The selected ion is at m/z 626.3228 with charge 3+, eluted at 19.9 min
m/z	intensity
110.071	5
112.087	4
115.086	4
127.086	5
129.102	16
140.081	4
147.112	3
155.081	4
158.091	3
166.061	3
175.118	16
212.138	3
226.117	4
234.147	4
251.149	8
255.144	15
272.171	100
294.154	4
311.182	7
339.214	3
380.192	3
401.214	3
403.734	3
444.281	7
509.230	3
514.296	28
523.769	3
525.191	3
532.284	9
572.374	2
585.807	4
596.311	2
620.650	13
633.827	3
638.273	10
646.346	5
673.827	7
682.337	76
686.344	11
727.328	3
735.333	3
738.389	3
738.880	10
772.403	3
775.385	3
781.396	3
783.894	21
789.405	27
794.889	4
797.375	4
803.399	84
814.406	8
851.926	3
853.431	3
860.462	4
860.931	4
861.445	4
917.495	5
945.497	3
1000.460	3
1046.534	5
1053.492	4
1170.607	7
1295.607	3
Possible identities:
1. GPRPIREAGEQGDIEPR: 99%
Modified residues: none
Monoisotopic mass: 1875.9551 Da
Precursor mass error: -4.6 ppm
Matched intensity: 75%
Bond coverage: 11 of 16
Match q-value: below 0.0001
From protein: Ras GTPase-activating protein-binding protein 1 (G3BP1, Q13283)
Taxon: Homo sapiens
Precursor neutral mass: 1875.947 Da
Order taken from the database: G1-P2, P4-R6, G9-E10, G12-D13
Matched peaks:
y_1	175.118
y_2	272.171
y_3	401.214
y_4	514.296
y_6	686.344
y_7	814.406
y_9	1000.460
y_14 2+	783.894
b_2	155.081
b_3	311.182
b_6 2+	339.214
b_7 2+	403.734
b_10 2+	532.284
b_11 2+	596.311
b_13 2+	682.337
b_14 2+	738.880
b_15 2+	803.399
b_16 2+	851.926
y_1-NH3	158.091
y_2-NH3	255.144
y_7-NH3	797.375
y_10-H2O	1053.492
y_14-NH3 2+	775.385
y_15-NH3 2+	853.431
b_3-NH3	294.154
b_9-NH3	917.495
b_10-NH3	1046.534
b_10-NH3 2+	523.769
b_13-NH3 2+	673.827
b_15-NH3 2+	794.889
a_2	127.086
p-NH3 3+	620.650
imm R-NH3	112.087

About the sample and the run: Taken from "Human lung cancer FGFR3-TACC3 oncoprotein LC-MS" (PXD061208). The biological source of the sample is Homo sapiens. Experimental condition: strain: A549; material: cell lysate immunoprecipitate; genotype: FGFR3 overexpression; extract: anti-FLAG immunoprecipitation. Cleaved with trypsin. Instrument = Orbitrap Exploris 480; fragmentation = HCD.